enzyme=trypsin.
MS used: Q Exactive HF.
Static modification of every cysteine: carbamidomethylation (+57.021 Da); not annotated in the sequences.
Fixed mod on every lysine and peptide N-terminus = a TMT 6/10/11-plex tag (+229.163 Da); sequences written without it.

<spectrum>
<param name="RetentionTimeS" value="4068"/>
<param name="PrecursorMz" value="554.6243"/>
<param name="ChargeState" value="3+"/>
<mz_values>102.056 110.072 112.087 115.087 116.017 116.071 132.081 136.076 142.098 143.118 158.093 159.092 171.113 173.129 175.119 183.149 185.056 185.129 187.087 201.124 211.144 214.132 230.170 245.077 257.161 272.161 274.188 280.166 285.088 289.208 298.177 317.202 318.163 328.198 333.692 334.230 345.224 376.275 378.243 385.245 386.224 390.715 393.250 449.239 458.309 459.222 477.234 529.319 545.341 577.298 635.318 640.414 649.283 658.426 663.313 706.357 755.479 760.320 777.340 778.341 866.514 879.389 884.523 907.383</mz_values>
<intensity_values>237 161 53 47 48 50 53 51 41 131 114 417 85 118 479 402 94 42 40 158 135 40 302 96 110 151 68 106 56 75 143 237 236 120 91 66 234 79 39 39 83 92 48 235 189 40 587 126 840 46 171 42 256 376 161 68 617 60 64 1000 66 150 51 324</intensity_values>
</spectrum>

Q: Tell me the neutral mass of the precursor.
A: Subtract 1.00728 from the m/z and multiply the result by 3: 1660.851 Da.

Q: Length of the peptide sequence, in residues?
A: Number of residues: 12.

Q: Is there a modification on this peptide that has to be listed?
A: No modification to report.

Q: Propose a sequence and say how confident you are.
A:
- SCWDEPLSIAVR (prob. 99%)

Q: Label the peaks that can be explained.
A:
- 102.056: E immonium
- 112.087: R-NH3 immonium
- 143.118: AV-CO internal
- 158.093: y1-NH3
- 159.092: W immonium
- 171.113: AV internal
- 173.129: LS-CO internal
- 175.119: y1
- 183.149: PL-CO internal
- 185.129: IA internal
- 201.124: LS internal
- 211.144: PL internal
- 230.170: tag ion
- 245.077: DE internal
- 257.161: y2-NH3
- 272.161: SIA internal
- 274.188: y2
- 280.166: PLS-H2O internal
- 289.208: a1
- 298.177: PLS internal
- 317.202: b1
- 328.198: y3-NH3
- 345.224: y3
- 378.243: y7++
- 385.245: LSIA internal
- 449.239: a2
- 458.309: y4
- 459.222: b2-H2O
- 477.234: b2
- 545.341: y5
- 635.318: a3
- 640.414: y6-H2O
- 658.426: y6
- 663.313: b3
- 755.479: y7
- 778.341: b4
- 866.514: y8-H2O
- 879.389: a5
- 884.523: y8
- 907.383: b5

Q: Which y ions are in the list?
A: y1, y2, y3, y4, y5, y6, y7 and y8.

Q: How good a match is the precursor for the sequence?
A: Theory gives m/z 554.6221; the error is then +3.9 ppm.

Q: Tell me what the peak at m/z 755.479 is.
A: The peak at m/z 755.479 is y7: the last 7 residues (PLSIAVR), charge 1+.